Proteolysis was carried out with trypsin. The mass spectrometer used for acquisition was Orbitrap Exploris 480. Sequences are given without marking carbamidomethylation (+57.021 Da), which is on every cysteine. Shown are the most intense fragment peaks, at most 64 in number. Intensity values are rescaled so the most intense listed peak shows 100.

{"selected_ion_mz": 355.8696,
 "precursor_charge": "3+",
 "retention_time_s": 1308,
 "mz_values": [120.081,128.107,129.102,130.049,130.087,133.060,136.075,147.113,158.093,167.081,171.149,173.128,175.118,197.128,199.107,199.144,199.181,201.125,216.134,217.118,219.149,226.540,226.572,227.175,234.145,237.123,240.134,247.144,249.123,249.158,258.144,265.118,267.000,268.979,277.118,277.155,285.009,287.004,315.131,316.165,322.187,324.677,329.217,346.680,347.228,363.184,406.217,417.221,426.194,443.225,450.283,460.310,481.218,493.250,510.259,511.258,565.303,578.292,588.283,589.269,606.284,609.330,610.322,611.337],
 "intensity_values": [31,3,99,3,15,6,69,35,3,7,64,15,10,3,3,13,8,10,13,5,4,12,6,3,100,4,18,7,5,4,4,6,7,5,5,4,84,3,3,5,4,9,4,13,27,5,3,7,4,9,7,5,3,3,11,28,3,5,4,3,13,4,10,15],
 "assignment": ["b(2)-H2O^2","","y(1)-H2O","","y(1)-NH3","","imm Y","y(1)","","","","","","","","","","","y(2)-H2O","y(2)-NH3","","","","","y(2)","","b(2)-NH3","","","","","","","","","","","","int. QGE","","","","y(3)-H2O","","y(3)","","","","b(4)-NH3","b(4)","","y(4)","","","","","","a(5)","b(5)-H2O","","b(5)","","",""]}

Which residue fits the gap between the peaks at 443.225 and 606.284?
The match is tyrosine (Y): gap 163.059, residue mass 163.063.

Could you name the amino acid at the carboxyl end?
K (lysine).

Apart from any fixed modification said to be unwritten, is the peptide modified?
None to report.

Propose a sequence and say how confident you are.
{"KQGEYLISK": "99%"}

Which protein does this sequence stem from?
Peptidase family protein (Ferpe_1936, H9UEP2), residues 158 to 166.

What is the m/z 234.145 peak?
Peak m/z 234.145 -> y(2): the last 2 residues (SK), charge 1+.

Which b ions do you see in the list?
b4 and b5.

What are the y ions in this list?
y1, y2, y3 and y4.